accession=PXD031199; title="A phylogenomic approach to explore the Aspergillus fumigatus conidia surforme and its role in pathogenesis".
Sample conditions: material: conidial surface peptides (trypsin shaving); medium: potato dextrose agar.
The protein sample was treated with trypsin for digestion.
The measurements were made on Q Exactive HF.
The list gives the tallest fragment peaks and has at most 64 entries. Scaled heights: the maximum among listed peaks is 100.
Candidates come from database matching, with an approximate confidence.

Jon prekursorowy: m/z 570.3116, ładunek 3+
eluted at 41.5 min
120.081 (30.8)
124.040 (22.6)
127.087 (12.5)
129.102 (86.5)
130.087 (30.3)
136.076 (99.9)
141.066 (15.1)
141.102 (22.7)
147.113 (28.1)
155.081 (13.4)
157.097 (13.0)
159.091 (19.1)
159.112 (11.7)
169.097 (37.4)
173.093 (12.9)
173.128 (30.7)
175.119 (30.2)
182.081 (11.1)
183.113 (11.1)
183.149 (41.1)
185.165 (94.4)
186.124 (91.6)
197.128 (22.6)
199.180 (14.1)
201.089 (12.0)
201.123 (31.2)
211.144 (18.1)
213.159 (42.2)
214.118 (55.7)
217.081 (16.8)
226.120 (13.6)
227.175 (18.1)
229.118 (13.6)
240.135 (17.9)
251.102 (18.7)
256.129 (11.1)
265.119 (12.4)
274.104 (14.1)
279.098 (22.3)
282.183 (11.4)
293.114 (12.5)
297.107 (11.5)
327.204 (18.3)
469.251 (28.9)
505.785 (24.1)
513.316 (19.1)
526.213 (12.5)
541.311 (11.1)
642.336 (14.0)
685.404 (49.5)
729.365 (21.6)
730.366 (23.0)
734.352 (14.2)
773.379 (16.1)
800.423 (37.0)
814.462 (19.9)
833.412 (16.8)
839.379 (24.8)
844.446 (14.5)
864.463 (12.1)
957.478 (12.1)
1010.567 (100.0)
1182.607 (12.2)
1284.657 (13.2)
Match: IVNVTGDPIDERGPVK
Confidence in the match: almost certain
Modified residues: none | Formula: C74H125N21O25 | Mass error: -1.5 ppm | Share of listed intensity explained: 33%
Peak labels:
m/z 129.10: y1-H2O
m/z 130.09: y1-NH3
m/z 147.11: y1
m/z 185.17: a2
m/z 213.16: b2
m/z 274.10: internal-TGD
m/z 327.20: b3
m/z 505.79: y9^2
m/z 642.34: y12^2
m/z 685.40: y6
m/z 800.42: y7
m/z 1010.57: y9
m/z 1182.61: y11